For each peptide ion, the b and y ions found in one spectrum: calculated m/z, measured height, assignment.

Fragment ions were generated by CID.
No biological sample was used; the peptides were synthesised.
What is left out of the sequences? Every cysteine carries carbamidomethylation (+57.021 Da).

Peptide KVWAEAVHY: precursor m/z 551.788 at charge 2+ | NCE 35
(974.473,410) = y8
(921.494,50) = b8
(875.405,810) = y7
(784.435,540) = b7
(689.325,200) = y6
(685.367,40) = b6
(618.288,100) = y5
(614.330,100) = b5
(489.246,120) = y4
(487.740,20) = y8++
(485.287,60) = b4
(461.251,1000) = b8++
(438.206,70) = y7++
(418.208,50) = y3
(414.250,50) = b3
(319.140,320) = y2
(228.171,90) = b2
(182.081,20) = y1

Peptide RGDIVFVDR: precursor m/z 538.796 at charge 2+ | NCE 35
(920.484,150) = y8
(902.473,1000) = b8
(863.462,40) = y7
(787.446,170) = b7
(748.435,550) = y6
(688.378,150) = b6
(635.351,70) = y5
(442.241,70) = b4
(389.214,30) = y3
(329.157,440) = b3
(290.146,20) = y2
(214.130,20) = b2
(175.119,330) = y1

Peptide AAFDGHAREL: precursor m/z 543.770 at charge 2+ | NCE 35
(955.438,10) = b9
(944.458,80) = y8
(826.395,60) = b8
(797.390,220) = y7
(682.363,330) = y6
(670.294,90) = b7
(625.342,160) = y5
(599.257,120) = b6
(508.251,280) = y9++
(488.283,270) = y4
(478.223,350) = b9++
(472.733,1000) = y8++
(462.198,20) = b5
(417.246,170) = y3
(413.701,90) = b8++
(405.177,80) = b4
(399.199,160) = y7++
(341.685,130) = y6++
(313.174,30) = y5++
(300.132,20) = b6++
(290.150,30) = b3

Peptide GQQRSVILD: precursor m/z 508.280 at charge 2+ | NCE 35
(882.516,20) = b8
(830.473,40) = y7
(769.432,500) = b7
(656.347,130) = b6
(470.247,40) = b4
(441.761,1000) = b8++
(385.219,130) = b7++
(360.213,60) = y3
(247.129,240) = y2
(186.087,10) = b2

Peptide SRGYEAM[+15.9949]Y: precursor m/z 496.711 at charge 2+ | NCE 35
(811.340,1000) = b7
(749.281,30) = y6
(664.305,290) = b6
(593.268,180) = b5
(529.196,40) = y4
(464.225,520) = b4
(453.195,20) = y7++
(406.174,840) = b7++
(400.154,120) = y3
(332.656,20) = b6++
(329.117,210) = y2
(244.140,30) = b2
(182.081,300) = y1

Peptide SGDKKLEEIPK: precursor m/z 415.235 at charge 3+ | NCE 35
(1000.531,91) = b9
(887.447,23) = b8
(856.514,114) = y7
(758.404,45) = b7
(728.419,136) = y6
(629.362,91) = b6
(615.335,409) = y5
(578.832,409) = y10++
(550.322,477) = y9++
(549.295,705) = b10++
(516.278,341) = b5
(500.769,682) = b9++
(492.808,1000) = y8++
(486.292,818) = y4
(444.227,250) = b8++
(428.761,182) = y7++
(388.183,409) = b4
(379.706,318) = b7++
(364.713,159) = y6++
(357.250,273) = y3
(315.184,250) = b6++
(308.171,23) = y5++
(260.088,227) = b3
(258.642,45) = b5++
(244.166,409) = y2
(243.650,91) = y4++
(147.113,159) = y1
(145.061,91) = b2

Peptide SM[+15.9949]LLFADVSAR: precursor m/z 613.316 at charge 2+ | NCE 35
(1051.513,20) = b10
(991.557,320) = y9
(980.476,60) = b9
(893.444,100) = b8
(878.473,400) = y8
(794.375,60) = b7
(765.389,1000) = y7
(679.348,100) = b6
(618.321,100) = y6
(569.800,70) = y10++
(547.283,200) = y5
(496.282,20) = y9++
(461.243,390) = b4
(432.257,250) = y4
(348.159,420) = b3
(333.188,150) = y3
(246.156,50) = y2
(235.075,160) = b2